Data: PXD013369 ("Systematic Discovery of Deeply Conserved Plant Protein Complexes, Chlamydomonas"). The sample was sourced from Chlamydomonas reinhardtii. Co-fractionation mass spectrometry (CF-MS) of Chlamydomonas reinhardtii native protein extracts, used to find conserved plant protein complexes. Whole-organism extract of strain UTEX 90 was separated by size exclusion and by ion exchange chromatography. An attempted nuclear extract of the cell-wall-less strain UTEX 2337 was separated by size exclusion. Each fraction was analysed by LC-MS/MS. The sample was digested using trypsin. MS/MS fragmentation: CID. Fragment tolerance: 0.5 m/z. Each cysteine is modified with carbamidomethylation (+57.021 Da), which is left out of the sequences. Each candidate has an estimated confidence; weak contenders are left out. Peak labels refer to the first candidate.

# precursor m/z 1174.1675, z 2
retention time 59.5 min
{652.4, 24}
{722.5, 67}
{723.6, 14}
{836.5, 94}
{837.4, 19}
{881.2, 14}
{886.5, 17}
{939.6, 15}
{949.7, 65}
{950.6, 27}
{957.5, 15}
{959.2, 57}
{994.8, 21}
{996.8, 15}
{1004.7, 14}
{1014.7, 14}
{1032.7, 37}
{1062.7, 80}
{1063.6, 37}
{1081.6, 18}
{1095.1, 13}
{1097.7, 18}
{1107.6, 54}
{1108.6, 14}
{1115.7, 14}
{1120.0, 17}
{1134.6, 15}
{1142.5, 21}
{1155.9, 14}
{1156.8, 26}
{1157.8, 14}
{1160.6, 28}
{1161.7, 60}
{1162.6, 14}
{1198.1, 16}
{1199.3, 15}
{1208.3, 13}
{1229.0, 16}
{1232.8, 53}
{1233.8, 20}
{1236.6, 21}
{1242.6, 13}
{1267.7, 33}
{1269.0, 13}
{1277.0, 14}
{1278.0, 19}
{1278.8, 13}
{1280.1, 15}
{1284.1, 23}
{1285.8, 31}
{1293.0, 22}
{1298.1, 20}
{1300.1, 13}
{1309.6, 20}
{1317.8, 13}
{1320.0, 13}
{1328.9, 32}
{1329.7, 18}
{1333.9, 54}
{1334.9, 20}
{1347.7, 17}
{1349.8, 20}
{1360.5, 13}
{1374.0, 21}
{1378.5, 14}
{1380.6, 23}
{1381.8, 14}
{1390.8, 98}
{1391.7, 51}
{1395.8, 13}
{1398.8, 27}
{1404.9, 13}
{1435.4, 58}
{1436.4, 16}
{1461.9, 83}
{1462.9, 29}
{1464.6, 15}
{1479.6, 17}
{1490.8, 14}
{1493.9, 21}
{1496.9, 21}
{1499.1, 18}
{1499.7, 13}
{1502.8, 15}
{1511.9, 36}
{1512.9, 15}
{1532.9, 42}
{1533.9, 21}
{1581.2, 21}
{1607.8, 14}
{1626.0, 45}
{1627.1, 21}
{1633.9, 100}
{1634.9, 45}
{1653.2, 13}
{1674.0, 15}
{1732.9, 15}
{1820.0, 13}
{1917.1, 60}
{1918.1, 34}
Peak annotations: y6 (722.5); y7 +N (836.5); y8 +L (949.7); y9 +L (1062.7); y10 +V (1161.7); y11 +A (1232.8); y12 +T (1333.9); y13 +G (1390.8); y14 +A (1461.9); y15 +A (1532.9); y16 +T (1633.9); y18 +SV (1820.0); y19 +P (1917.1); y19 2+ (959.2); y20 2+ +F (1032.7); b9 (886.5); b10 +A (957.5); b11 +G (1014.7); b12 +T (1115.7); b14 +AV (1285.8); b15 +L (1398.8); b16 +L (1511.9); b17 +N (1626.0); b10-H2O (939.6); b12-H2O (1097.7); b14-H2O (1267.7); b16-H2O (1493.9); y6 iso1 (723.6); y7 iso1 (837.4); y8 iso1 (950.6); y9 iso1 (1063.6); y10 iso1 (1162.6); y11 iso1 (1233.8); y12 iso1 (1334.9); y13 iso1 (1391.7); y14 iso1 (1462.9); b16 iso1 (1512.9); y15 iso1 (1533.9); b17 iso1 (1627.1); y16 iso1 (1634.9); y19 iso1 (1918.1)
Ranking:
- LGLFPSVTAAGTAVLLNPTLTYK 0.99
Molecular formula: C110H179N25O31
Calculated mass: 2346.3199 Da
Share of listed intensity explained: 60%
Protein match: CHRD domain-containing protein (CHLRE_12g533150v5, A8IVS3)
Residues: 106-128
Organism: Chlamydomonas reinhardtii
Order taken from the database: L1-L3, S6-V7, P18-K23